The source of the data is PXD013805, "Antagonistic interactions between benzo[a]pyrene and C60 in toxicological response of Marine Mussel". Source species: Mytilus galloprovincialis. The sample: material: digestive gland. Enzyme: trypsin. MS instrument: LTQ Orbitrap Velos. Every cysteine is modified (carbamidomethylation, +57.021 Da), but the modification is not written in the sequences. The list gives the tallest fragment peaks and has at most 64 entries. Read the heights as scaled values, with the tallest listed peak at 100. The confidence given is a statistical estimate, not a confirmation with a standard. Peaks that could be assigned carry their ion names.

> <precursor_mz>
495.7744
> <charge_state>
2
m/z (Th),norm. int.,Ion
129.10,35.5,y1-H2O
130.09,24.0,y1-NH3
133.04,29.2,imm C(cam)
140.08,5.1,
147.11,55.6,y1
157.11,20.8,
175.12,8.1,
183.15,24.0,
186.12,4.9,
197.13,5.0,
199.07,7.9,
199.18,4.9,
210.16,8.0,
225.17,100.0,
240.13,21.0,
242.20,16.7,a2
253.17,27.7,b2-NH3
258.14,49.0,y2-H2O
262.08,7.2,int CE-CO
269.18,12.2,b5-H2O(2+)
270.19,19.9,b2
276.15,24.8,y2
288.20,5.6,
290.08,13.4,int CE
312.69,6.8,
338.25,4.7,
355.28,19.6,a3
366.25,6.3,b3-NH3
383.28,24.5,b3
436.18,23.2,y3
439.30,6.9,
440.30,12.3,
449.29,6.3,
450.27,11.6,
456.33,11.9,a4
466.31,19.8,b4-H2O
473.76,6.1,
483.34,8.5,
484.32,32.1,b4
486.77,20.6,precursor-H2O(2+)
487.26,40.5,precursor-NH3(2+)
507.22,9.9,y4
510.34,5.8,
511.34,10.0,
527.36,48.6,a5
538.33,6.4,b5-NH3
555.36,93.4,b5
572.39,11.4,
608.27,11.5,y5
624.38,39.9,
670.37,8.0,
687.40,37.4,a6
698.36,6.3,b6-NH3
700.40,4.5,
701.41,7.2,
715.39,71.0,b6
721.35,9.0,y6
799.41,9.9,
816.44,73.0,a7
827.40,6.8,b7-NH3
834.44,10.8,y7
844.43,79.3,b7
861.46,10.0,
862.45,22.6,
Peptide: RLLTACEK
Reliability: 99%
Modified residues: only the fixed ones
Mass error: +1.5 ppm
Share of listed intensity explained: 71%
Bonds covered: 7 of 7
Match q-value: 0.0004
Neutral mass: 989.534 Da
Residues the ladder does not order: none